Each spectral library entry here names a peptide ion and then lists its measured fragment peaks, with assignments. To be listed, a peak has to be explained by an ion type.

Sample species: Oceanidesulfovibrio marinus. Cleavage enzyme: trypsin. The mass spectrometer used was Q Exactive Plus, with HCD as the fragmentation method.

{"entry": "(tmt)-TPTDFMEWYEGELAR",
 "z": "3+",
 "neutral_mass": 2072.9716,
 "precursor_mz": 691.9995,
 "peak_list": [[102.055,10,"imm. E"],[104.053,27,"imm. M"],[120.081,51,"imm. F"],[136.076,29,"imm. Y"],[159.091,100,"imm. W"],[175.119,21,"y1"],[199.108,3,"int(PT)"],[229.129,3,"y2-17"],[230.170,9,"whole tag"],[246.156,8,"y2"],[261.090,8,"int(ME)"],[265.118,3,"int(YE-28)"],[293.112,6,"int(YE)"],[331.217,14,"b1"],[359.239,11,"y3"],[488.283,4,"y4"],[545.304,40,"y5"],[644.345,47,"b4"],[656.336,5,"y6-18"],[674.347,36,"y6"],[791.413,39,"b5"],[837.409,38,"y7"],[922.454,13,"b6"],[1023.491,21,"y8"],[1051.496,39,"b7"],[1152.531,8,"y9"],[1237.575,3,"b8"]]}
Confidence: firm, 99%